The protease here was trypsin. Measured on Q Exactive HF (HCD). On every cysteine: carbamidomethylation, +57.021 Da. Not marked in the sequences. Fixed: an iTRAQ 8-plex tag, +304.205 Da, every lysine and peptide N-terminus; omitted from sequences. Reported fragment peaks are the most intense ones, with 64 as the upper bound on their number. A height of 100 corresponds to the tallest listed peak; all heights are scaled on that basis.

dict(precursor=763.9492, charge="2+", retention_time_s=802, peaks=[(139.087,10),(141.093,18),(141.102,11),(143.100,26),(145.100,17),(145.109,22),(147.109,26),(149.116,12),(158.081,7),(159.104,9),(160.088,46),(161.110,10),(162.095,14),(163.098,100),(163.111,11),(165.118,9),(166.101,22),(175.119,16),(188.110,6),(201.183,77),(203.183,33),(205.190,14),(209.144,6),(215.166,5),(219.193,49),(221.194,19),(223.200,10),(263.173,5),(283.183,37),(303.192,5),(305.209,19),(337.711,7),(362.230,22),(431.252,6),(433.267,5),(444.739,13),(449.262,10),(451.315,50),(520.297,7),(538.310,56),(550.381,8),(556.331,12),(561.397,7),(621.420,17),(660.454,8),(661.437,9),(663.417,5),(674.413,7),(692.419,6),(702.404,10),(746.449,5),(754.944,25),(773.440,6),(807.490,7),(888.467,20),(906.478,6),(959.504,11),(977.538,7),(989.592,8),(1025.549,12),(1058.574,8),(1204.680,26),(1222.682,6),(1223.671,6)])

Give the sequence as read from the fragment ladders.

Taking the precursor at m/z 763.9492 with its charge of 2+, we get a neutral mass of 1525.884 Da.

Starting from water plus a proton (19.018), the y series reads from the C-terminus:
y1 451.315: +432.297 = K(+304.21)
y2 550.381: +99.066 = V
y3 621.420: +71.039 = A
y 807.490: +186.070 = tentatively W, or A + D, or E + G, order unknown
MH+ exceeds the last y ion by 719.40, corresponding to an unassigned stretch

b series, N-terminal residue first, counted from a proton (1.007):
b1 362.230: +361.223 = G with the terminal +304.21
b2 449.262: +87.032 = S
b3 520.297: +71.035 = A
b 906.478: +386.181 = an unassigned stretch
Whole peptide (MH+, less water) minus the last b ion: 602.40 = an unassigned stretch

b 520.297 plus y 807.490 differs from the neutral mass plus two protons by 200.11 = tentatively L/I + S, or T + V, order unknown

Together the steps give GSA[200.11][186.070]AVK, with each open stretch written as its mass.

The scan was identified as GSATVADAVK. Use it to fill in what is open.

TV weighs 200.116, for the gap of 200.11.
AD weighs 186.064, for the gap of 186.070.
Total: 1525.893 Da calculated, 1525.884 Da from the precursor.

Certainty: 0.99
Peak labels:
ion	m/z
y1	451.315
p-H2O++	754.944
b1	362.230
b7-H2O	888.467
intact tag	305.209
y3	621.420
b8-H2O	959.504
b2	449.262
b5-H2O	702.404
b9-H2O	1058.574
y2	550.381
y7-H2O	989.592
y5	807.490
b3	520.297
b6-H2O	773.440
b7	906.478
b2-H2O	431.252